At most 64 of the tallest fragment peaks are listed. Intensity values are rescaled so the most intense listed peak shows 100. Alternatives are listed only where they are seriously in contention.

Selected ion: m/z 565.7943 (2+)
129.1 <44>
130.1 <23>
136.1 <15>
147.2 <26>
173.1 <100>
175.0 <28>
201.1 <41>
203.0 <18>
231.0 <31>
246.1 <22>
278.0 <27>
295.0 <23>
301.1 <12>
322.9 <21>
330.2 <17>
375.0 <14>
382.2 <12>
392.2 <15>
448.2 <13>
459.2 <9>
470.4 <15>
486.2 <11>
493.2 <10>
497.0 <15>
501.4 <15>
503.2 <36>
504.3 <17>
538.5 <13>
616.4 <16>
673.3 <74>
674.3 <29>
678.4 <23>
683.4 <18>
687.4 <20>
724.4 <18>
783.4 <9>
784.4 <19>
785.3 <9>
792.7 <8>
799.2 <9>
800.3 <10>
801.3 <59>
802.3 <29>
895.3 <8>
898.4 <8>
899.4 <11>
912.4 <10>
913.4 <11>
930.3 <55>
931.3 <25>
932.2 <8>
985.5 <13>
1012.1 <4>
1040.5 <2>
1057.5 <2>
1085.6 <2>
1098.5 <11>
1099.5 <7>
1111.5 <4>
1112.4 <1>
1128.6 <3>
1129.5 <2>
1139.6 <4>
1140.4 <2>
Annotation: a2 173.1, y1 175.0, b2 201.1, y2 246.1, b3 330.2, y3 375.0, y4-NH3 486.2, y4 503.2, y5 616.4, y6 673.3, y6 iso1 674.3, y7-H2O 783.4, y7 801.3, y7 iso1 802.3, y8-H2O 912.4, y8-NH3 913.4, y8 930.3, y8 iso1 931.3
Likeliest peptide: SLEQGLQEAR (99%)
PTMs: none
Molecular formula: C46H79N15O18
Calculated mass: 1129.5728 Da
Precursor mass error: +1.1 ppm
Share of listed intensity explained: 49%
Bond coverage: 8 of 9
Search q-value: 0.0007

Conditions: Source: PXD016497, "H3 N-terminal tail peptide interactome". Organism: Xenopus laevis. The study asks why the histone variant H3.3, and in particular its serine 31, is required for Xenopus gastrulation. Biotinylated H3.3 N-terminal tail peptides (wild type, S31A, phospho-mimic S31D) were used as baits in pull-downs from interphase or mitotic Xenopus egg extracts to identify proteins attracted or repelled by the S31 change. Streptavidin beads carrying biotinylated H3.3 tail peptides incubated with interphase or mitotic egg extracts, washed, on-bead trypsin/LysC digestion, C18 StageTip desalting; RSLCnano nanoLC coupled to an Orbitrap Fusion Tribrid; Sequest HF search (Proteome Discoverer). Experimental condition: material: egg extract; extract: biotinylated H3.3 N-terminal tail peptide pull-down, streptavidin beads. Enzyme: trypsin. Ions fragmented via HCD. Fragment tolerance: 0.5 m/z.